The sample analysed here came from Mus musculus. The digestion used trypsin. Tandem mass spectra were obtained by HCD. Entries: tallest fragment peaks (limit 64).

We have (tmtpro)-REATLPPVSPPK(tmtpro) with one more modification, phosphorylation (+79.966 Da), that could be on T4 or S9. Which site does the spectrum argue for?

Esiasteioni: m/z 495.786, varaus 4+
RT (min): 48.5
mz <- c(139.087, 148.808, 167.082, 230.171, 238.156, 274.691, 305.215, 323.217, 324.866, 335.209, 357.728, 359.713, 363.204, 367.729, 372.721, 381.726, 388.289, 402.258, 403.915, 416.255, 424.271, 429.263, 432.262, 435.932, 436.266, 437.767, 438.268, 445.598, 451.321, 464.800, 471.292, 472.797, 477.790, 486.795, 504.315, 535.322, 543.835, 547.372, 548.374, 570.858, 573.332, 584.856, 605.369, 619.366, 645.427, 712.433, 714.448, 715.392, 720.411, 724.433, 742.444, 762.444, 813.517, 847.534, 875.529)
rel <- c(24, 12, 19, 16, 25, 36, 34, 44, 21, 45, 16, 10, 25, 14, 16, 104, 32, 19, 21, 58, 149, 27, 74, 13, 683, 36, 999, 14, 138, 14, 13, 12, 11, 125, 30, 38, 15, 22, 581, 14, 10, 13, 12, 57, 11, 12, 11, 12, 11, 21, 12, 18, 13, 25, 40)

With the modification at S9, the peptide reads (tmtpro)-REATLPPVS(ph)PPK(tmtpro). Modification at S9 explains b4++ at 381.726, b5++ at 438.268 and b6++ at 486.795; modification at T4 does not.

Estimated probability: 0.99
What each peak is:
- 274.691: y2++
- 305.215: intact tag
- 323.217: y3++
- 357.728: y4-H3PO4++
- 372.721: b4-H2O++
- 381.726: b4++
- 429.263: b5-H2O++
- 438.268: b5++
- 451.321: y1
- 471.292: prec-H3PO4++++
- 477.790: b6-H2O++
- 486.795: b6++
- 504.315: y7-H3PO4++
- 535.322: b7++
- 548.374: y2
- 573.332: b2-NH3
- 584.856: b8++
- 619.366: b9-H3PO4++
- 645.427: y3
- 714.448: y4-H3PO4
- 762.444: b4
- 813.517: y5-H3PO4
- 847.534: a5
- 875.529: b5